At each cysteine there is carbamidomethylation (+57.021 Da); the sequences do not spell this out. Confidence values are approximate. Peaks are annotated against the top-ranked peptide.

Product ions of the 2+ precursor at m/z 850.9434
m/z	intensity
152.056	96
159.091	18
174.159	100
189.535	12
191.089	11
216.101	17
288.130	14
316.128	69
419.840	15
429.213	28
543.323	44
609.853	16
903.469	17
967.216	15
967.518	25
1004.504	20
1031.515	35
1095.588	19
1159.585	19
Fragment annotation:
543.323  y5
903.469  y8
1159.585  y10
316.128  b2
429.213  b3
1095.588  y10-CH4SO
288.130  a2
159.091  immonium W
Interpretation: WELLQQM(+15.99)NVGTRPI
Probability: 0.90
Modifications: oxidation on M7
Formula: C75H121N21O22S
Theoretical neutral mass: 1699.8716 Da
Precursor mass error: +0.4 ppm
Intensity explained: 39%
Bonds covered: 5 of 13
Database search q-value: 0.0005

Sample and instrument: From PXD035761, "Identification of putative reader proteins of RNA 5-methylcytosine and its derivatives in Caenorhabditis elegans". Source organism: Caenorhabditis elegans. Whole-worm lysate pulldown with biotinylated modified RNA baits; TCEP reduction, iodoacetamide alkylation, Lys-C/trypsin digestion, C18 desalting; nano RP-LC (50 cm EASY-Spray C18, 4 h gradient) on Q Exactive, DDA top-15 HCD; MaxQuant, iBAQ. Conditions of this sample: material: whole worm lysate, RNA bait pulldown; time: gravid adult; medium: NGM plates with E. coli HB101. enzyme=trypsin. Mass spectrometer used: Q Exactive. Where isotope peaks gave a fragment's charge, it was converted to its singly charged m/z.